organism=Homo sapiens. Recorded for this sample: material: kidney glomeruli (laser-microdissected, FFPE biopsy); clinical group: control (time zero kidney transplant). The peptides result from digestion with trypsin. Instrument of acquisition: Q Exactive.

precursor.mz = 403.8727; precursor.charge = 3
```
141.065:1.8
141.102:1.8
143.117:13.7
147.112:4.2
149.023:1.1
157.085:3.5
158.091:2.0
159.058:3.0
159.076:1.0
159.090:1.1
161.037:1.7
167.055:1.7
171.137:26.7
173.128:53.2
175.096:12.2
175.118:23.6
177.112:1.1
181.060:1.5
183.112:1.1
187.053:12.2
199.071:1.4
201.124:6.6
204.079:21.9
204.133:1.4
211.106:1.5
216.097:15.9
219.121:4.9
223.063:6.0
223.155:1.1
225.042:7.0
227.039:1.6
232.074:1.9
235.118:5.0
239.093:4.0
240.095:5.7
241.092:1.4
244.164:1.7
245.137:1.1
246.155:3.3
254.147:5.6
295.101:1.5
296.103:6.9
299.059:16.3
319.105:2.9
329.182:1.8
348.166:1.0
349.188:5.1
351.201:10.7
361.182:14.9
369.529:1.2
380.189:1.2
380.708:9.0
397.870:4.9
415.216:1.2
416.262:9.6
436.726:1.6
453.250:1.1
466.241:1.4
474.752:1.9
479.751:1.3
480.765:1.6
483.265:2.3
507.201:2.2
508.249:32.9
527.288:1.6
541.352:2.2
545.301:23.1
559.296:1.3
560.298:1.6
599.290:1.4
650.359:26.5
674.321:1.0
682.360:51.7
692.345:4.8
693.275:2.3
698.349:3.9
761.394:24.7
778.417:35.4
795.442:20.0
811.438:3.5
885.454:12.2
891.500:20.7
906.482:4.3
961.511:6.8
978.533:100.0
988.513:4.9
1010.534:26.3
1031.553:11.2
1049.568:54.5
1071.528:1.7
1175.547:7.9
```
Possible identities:
* C[+57.0215]ASLQK[+14.0157]FGER: possible
* C[+57.0215]ASIQK[+14.0157]FGER: possible
The I/L forms fit the peaks equally well.
Neutral mass: 1208.596 Da
Annotation (top candidate): y1 at 175.12, y3 at 361.18, y4 at 508.25, y5 at 650.36, y6 at 778.42, y7 at 891.50, y8 at 978.53, y9 at 1049.57, b2 at 232.07, b3 at 319.11, y1-NH3 at 158.09, y6-NH3 at 761.39, y6-H2O++ at 380.71, y8-NH3 at 961.51, y8-H2O++ at 480.77, y9-H2O at 1031.55, a2 at 204.08, precursor-H2O+++ at 397.87, internal AS-H2O at 141.07, internal AS at 159.08, internal SL-CO at 173.13, internal SL-H2O at 183.11, internal SL at 201.12, internal SLQ at 329.18